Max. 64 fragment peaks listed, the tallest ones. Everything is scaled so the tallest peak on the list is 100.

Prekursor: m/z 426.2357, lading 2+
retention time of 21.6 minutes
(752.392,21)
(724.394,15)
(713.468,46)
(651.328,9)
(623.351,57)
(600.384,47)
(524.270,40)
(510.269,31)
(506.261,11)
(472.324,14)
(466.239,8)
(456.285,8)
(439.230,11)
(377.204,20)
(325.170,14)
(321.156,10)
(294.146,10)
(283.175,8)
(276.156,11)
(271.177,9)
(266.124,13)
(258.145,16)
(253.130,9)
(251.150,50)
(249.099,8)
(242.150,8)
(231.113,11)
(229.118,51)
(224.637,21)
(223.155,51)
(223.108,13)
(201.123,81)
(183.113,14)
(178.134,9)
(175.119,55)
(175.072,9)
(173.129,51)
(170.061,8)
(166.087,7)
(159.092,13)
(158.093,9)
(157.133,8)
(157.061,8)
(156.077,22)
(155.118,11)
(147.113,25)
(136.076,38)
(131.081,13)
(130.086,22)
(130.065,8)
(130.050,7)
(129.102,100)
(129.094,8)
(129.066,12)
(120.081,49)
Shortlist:
#1 VEIATYR | 0.99
Calculated mass: 850.4549 Da
Precursor mass error: +2.3 ppm
Backbone bonds with an ion: 5 of 6
Assigned peaks: 201.123: a2, 623.351: y5, 175.119: y1, 229.118: b2, 136.076: imm. Y, 510.269: y4, 752.392: y6, 439.230: y3, 321.156: y2-NH3, 158.093: y1-NH3

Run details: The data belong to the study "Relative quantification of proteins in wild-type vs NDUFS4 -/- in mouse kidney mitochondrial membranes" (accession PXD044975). Sample organism: Mus musculus. Conditions of this sample: material: kidney mitochondrial membranes; genotype: Ndufs4 knockout (-/-); health: Leigh syndrome model; time: age 4-5 weeks. Digestion was done with trypsin. Acquisition: HCD on Q Exactive HF.